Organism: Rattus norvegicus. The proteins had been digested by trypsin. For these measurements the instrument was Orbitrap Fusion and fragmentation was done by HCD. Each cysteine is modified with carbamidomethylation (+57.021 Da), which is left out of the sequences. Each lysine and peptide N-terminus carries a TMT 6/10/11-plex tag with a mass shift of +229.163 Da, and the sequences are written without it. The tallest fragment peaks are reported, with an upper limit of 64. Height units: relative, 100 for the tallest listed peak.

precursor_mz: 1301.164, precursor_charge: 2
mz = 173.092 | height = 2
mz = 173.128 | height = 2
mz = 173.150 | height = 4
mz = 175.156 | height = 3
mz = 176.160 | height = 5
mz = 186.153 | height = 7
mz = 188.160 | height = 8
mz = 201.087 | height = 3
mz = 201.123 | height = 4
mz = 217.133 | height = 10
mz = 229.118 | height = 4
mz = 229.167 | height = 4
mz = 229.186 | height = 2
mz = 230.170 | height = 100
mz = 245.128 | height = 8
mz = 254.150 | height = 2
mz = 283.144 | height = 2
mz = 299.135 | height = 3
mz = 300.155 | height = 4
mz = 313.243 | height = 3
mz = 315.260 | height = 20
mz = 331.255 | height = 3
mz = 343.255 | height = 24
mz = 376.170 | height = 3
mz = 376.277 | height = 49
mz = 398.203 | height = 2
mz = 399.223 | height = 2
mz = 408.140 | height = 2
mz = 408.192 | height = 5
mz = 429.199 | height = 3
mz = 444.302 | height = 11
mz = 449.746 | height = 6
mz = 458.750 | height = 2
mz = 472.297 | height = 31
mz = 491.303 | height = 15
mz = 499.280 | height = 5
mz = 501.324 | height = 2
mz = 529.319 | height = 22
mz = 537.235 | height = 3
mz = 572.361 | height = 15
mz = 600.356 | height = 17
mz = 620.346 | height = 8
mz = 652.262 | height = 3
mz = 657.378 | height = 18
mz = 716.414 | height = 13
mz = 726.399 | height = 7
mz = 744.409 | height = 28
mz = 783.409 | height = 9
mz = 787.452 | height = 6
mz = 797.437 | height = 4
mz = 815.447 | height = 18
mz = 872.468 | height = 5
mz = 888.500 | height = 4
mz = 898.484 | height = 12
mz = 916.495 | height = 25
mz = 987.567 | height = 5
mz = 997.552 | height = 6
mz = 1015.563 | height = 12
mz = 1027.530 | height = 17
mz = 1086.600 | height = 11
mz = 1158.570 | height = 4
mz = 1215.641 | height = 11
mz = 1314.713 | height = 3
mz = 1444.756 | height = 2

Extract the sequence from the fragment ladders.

Precursor m/z 1301.164 at 2+ works out to 2600.313 Da neutral mass.

The y ions, taken from the C-terminus, build up from water plus a proton (19.018):
y1 376.277: +357.259 = K(+229.16)
y2 491.303: +115.026 = D
y3 620.346: +129.043 = E
y4 783.409: +163.063 = Y
y6 1027.530: +244.121 = a gap, perhaps F + P, or L/I + M
y7 1158.570: +131.040 = M
MH+ exceeds the last y ion by 1442.75, corresponding to an open gap

b series, reading in from the N-terminus, initial value a proton (1.007):
b1 343.255: +342.248 = L/I with the terminal +229.16
b2 472.297: +129.042 = E
b3 529.319: +57.022 = G
b4 600.356: +71.037 = A
b5 657.378: +57.022 = G
b6 744.409: +87.031 = S
b7 815.447: +71.038 = A
b8 916.495: +101.048 = T
b9 1015.563: +99.068 = V
b10 1086.600: +71.037 = A
b11 1215.641: +129.041 = E
b12 1314.713: +99.072 = V

From b 1314.713, y 1158.570 and the neutral mass: 129.05 = E

The steps fix LEGAGSATVAEVEM{244.121}YEDK, where a mass stands for residues that they leave open. Mass does not tell L from I, so L stands for either.

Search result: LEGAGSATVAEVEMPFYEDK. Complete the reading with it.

Gap 244.121 -> PF (244.121)
Peptide mass: 2600.309 Da (calculated).

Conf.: firm, 99%
Peak assignments: 173.09 -> int AT, 173.13 -> int TV-28, 201.09 -> int AE, 201.12 -> int TV, 217.13 -> int PF-28, 229.12 -> int EV, 230.17 -> cleaved tag, 245.13 -> int PF, 300.16 -> int VAE, 315.26 -> a1, 343.26 -> b1, 376.17 -> int MPF, 376.28 -> y1, 399.22 -> int VAEV, 408.14 -> int YED, 408.19 -> int PFY, 429.20 -> int AEVE, 444.30 -> a2, 472.30 -> b2, 491.30 -> y2, 501.32 -> a3, 529.32 -> b3, 537.24 -> int PFYE, 572.36 -> a4, 600.36 -> b4, 620.35 -> y3, 652.26 -> int PFYED, 657.38 -> b5, 716.41 -> a6, 726.40 -> b6-18, 744.41 -> b6, 783.41 -> y4, 787.45 -> a7, 797.44 -> b7-18, 815.45 -> b7, 888.50 -> a8, 898.48 -> b8-18, 916.50 -> b8, 987.57 -> a9, 997.55 -> b9-18, 1015.56 -> b9, 1027.53 -> y6, 1086.60 -> b10, 1158.57 -> y7, 1215.64 -> b11, 1314.71 -> b12